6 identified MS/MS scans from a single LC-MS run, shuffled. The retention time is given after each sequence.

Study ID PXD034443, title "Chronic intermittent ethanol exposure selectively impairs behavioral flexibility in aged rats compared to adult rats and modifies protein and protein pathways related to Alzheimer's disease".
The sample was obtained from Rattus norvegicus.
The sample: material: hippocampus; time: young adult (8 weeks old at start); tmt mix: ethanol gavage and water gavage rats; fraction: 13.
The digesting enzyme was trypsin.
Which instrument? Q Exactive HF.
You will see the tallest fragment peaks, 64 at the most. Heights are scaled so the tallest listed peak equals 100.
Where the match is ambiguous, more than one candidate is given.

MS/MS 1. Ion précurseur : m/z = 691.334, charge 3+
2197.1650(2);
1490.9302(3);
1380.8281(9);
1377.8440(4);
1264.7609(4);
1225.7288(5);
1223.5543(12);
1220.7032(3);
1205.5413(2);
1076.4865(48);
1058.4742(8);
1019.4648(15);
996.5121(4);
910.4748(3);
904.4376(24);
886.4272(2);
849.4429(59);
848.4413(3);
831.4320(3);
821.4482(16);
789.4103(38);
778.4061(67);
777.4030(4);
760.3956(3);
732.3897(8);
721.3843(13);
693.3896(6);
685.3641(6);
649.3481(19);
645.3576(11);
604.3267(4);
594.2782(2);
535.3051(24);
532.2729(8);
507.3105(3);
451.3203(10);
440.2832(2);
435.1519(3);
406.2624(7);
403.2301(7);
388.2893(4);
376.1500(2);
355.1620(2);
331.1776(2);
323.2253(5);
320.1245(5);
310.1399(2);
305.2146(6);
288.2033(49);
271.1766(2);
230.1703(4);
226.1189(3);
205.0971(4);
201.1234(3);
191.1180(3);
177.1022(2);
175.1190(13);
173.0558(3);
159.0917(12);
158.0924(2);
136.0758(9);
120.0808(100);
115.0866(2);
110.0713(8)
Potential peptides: {"(tmtpro)-TEWGAFGDDGSLEDIR": "high, 99%"}
Marked peaks:
- Imm-F, 120.0808
- b4, 778.4061
- b5, 849.4429
- y2, 288.2033
- y10, 1076.4865
- y7, 789.4103
- y8, 904.4376
- b2, 535.3051
- a5, 821.4482
- y9, 1019.4648
- y1, 175.1190
- b3, 721.3843
- y11, 1223.5543
- Imm-W, 159.0917
- y5, 645.3576
- y6, 732.3897
- y10-H2O, 1058.4742
- y4, 532.2729
- b1, 406.2624
- y3, 403.2301
- cleaved tag, 305.2146
- a3, 693.3896
- FGD internal, 320.1245
- b6, 996.5121
- FG internal, 205.0971
- FGDD internal, 435.1519
- b4-H2O, 760.3956
- a2, 507.3105
- SL internal, 201.1234
- b5-H2O, 831.4320
- GD internal, 173.0558
- y11-H2O, 1205.5413
- y2-NH3, 271.1766
- FG-CO internal, 177.1022
- y1-NH3, 158.0924
- y8-H2O, 886.4272
Retention time: 80.5 min

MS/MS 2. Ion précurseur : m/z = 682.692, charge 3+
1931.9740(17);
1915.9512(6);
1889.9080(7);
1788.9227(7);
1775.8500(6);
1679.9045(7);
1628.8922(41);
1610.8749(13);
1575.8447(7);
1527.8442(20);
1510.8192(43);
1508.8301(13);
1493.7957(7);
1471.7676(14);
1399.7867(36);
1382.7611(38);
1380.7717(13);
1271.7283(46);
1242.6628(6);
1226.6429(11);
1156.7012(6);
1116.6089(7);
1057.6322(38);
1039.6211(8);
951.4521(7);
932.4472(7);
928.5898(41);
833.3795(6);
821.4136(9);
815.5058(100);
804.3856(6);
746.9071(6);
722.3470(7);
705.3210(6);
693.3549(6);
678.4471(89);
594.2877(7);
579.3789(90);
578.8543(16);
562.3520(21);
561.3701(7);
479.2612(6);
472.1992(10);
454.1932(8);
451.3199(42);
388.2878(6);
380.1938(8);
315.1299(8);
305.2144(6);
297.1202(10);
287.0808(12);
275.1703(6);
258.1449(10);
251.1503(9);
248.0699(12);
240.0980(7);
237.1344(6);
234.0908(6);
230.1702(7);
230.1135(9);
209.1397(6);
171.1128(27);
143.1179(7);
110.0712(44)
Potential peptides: {"IGSC(cam)TQQDVELHVQK(tmtpro)": "high, 99%"}
Marked peaks:
- y4, 815.5058
- y2, 579.3789
- y3, 678.4471
- y8, 1271.7283
- Imm-H, 110.0712
- y10-NH3, 1510.8192
- y1, 451.3199
- y5, 928.5898
- y11, 1628.8922
- y9-NH3, 1382.7611
- y6, 1057.6322
- y9, 1399.7867
- b2, 171.1128
- y2-NH3, 562.3520
- y10, 1527.8442
- y7++, 578.8543
- y11-H2O, 1610.8749
- SC(cam) internal, 248.0699
- b3, 258.1449
- LH internal, 251.1503
- TQ internal, 230.1135
- ELH internal, 380.1938
- y6-H2O, 1039.6211
- a2, 143.1179
- y12, 1788.9227
- y2-H2O, 561.3701
- HV internal, 237.1344
- y14-NH3, 1915.9512
- y7, 1156.7012
- cleaved tag, 305.2144
- VELH internal, 479.2612
- HV-CO internal, 209.1397
Retention time: 40.9 min

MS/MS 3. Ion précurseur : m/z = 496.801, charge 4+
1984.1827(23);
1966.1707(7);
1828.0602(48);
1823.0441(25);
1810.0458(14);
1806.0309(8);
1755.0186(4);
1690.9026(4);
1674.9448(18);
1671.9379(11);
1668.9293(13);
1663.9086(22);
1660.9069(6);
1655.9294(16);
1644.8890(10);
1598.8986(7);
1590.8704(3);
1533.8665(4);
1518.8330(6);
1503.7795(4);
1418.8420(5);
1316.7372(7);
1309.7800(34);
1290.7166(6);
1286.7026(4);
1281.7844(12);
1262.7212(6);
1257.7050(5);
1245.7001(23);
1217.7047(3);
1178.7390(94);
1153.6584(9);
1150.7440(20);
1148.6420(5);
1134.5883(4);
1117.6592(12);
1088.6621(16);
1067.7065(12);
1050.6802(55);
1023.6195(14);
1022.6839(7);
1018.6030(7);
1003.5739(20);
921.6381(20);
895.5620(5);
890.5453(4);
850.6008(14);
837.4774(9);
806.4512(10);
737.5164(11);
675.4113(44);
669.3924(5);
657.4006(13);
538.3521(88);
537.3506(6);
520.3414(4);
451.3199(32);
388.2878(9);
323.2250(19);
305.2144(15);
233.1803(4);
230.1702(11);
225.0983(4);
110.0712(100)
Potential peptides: {"(tmtpro)-K(tmtpro)IAEQMHSK(tmtpro)": "high, 99%"}
Marked peaks:
- Imm-H, 110.0712
- b5, 1178.7390
- y2, 538.3521
- b4, 1050.6802
- y3, 675.4113
- b6, 1309.7800
- y1, 451.3199
- p, 1984.1827
- a5, 1150.7440
- b3, 921.6381
- cleaved tag, 305.2144
- b2, 850.6008
- y3-H2O, 657.4006
- a6, 1281.7844
- b1, 737.5164
- y4, 806.4512
- a4, 1022.6839
- y7, 1134.5883
- y2-H2O, 520.3414
- b8, 1533.8665
- HS internal, 225.0983
Retention time: 33.7 min

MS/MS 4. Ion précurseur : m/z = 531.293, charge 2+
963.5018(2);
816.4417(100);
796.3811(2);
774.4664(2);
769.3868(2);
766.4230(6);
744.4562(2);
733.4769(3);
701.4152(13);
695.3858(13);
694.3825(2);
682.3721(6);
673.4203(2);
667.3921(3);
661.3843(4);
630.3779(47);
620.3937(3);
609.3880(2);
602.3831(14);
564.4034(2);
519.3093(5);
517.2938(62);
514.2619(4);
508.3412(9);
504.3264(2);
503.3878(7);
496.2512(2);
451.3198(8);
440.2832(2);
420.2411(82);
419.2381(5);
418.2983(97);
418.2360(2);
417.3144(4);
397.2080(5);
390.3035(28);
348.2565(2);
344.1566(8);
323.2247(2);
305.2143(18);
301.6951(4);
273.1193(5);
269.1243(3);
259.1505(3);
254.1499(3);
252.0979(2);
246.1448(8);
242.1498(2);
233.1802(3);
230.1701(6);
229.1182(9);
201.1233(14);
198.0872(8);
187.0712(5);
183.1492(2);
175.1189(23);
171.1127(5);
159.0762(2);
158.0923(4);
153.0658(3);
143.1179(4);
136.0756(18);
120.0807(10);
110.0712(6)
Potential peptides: {"(tmtpro)-DPLADLN": "fairly high, 85%"}
Marked peaks:
- b5, 816.4417
- b1, 420.2411
- b2, 517.2938
- b3, 630.3779
- cleaved tag, 305.2143
- a3, 602.3831
- b4, 701.4152
- y2-NH3, 229.1182
- y2, 246.1448
- PLAD internal, 397.2080
- AD internal, 187.0712
- a4, 673.4203
- AD-CO internal, 159.0762
Retention time: 76.5 min

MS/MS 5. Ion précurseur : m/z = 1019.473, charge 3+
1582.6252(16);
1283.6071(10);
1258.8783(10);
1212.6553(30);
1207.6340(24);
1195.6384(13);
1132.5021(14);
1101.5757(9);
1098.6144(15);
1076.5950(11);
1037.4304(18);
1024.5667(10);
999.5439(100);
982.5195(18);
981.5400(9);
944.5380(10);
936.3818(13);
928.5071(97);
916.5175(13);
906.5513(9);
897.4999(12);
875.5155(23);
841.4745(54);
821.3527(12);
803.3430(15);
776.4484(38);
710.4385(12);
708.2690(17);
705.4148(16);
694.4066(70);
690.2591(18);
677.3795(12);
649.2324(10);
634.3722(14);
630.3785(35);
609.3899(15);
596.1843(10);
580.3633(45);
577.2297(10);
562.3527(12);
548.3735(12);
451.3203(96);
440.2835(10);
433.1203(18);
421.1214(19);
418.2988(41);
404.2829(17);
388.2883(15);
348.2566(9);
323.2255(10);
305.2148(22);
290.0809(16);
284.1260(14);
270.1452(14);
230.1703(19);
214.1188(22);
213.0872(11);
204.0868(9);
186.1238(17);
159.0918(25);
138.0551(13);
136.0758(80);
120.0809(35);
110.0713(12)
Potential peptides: {"TSVC(cam)EMLDTLSDDDYVNVASFNEK(tmtpro)": "high, 99%"}
Marked peaks:
- y6, 999.5439
- y5, 928.5071
- y1, 451.3203
- Imm-Y, 136.0758
- y3, 694.4066
- y4, 841.4745
- y2, 580.3633
- Imm-F, 120.0809
- y8, 1212.6553
- VN internal, 214.1188
- cleaved tag, 305.2148
- C(cam)EM internal, 421.1214
- b9, 1037.4304
- b6-H2O, 690.2591
- SDDD internal, 433.1203
- y6-NH3, 982.5195
- b6, 708.2690
- VN-CO internal, 186.1238
- b14, 1582.6252
- C(cam)E internal, 290.0809
- y7, 1098.6144
- b7-H2O, 803.3430
- b10-H2O, 1132.5021
- b3-H2O, 270.1452
- b8, 936.3818
- y8-NH3, 1195.6384
- y2-H2O, 562.3527
- y3-NH3, 677.3795
- b7, 821.3527
- b5, 577.2297
- y6-H2O, 981.5400
Retention time: 96.4 min

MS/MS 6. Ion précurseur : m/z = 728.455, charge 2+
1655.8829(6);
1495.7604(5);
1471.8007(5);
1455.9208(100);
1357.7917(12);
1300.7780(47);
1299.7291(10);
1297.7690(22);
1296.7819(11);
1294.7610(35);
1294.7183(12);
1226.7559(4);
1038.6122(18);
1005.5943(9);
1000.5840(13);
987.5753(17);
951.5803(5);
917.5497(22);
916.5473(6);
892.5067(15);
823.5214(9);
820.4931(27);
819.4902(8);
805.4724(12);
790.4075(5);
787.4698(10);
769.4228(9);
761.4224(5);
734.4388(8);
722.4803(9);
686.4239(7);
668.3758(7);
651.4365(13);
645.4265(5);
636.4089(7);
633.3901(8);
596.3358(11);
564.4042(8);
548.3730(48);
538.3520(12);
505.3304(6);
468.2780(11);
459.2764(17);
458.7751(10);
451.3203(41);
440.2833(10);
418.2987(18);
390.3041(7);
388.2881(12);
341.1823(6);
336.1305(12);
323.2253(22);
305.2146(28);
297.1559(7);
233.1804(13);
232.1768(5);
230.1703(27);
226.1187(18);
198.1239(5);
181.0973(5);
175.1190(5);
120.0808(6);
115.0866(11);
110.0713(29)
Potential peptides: {"(tmtpro)-LSQTASLK(tmtpro)": "high, 99%"}
Marked peaks:
- y1, 451.3203
- cleaved tag, 305.2146
- y7, 1038.6122
- b1, 418.2987
- b7-H2O, 987.5753
- b6, 892.5067
- y3, 651.4365
- b5, 805.4724
- b5-H2O, 787.4698
- y5, 823.5214
- b7, 1005.5943
- y4, 722.4803
- b4, 734.4388
- b3, 633.3901
- y2, 564.4042
- a1, 390.3041
- b2, 505.3304
- y6, 951.5803
Retention time: 51.8 min